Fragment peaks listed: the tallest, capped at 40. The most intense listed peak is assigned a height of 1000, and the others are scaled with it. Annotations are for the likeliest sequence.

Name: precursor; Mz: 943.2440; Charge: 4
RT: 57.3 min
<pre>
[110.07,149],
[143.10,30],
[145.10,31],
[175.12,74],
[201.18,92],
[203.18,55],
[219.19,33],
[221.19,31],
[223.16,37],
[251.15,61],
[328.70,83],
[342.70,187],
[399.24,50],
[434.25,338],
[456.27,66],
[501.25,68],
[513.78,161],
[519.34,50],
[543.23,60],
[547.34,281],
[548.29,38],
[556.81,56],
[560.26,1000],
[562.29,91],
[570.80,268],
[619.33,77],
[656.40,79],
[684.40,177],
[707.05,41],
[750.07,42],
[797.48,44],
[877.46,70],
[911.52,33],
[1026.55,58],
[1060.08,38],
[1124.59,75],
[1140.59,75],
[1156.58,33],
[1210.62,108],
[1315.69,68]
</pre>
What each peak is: 175.12 (y1 +R); 560.26 (y4 +PQC[Carbamidomethyl]); 501.25 (y8++); 1060.08 (y15++); 707.05 (y15+++); 1124.59 (y16++ +E); 750.07 (y16+++); 1210.62 (y18++ +GD); 1315.69 (y20++ +PL); 877.46 (y20+++); 434.25 (b1 +[iTRAQ8plex]-E); 547.34 (b2 +L); 684.40 (b3 +H); 342.70 (b3++); 797.48 (b4 +L); 399.24 (b4++); 911.52 (b5 +N); 456.27 (b5++); 1026.55 (b6 +D); 513.78 (b6++); 1140.59 (b7 +N); 570.80 (b7++); 619.33 (b8++ +P); 543.23 (y4-NH3); 562.29 (b7-NH3++); 519.34 (a2); 656.40 (a3); 223.16 (int(LH-CO)); 251.15 (int(LH)); 110.07 (imm(H))
Top hit: [iTRAQ8plex]-ELHLNDNPLGDEGLK[iTRAQ8plex]LLC[Carbamidomethyl]EGLRDPQC[Carbamidomethyl]R (prob. 0.99)
Formula: C146[13C]14H265N47[15N]2O51S2; Calculated monoisotopic mass: 3768.9501 Da; Matched intensity: 89%; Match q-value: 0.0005; Neutral mass: 3768.947 Da

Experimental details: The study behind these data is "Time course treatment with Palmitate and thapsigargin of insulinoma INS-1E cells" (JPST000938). Organism: Rattus rattus. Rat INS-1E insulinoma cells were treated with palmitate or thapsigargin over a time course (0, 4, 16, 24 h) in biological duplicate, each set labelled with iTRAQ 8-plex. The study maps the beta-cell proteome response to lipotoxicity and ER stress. The digestion used trypsin. Fragmentation by HCD; spectra measured on LTQ Orbitrap Velos.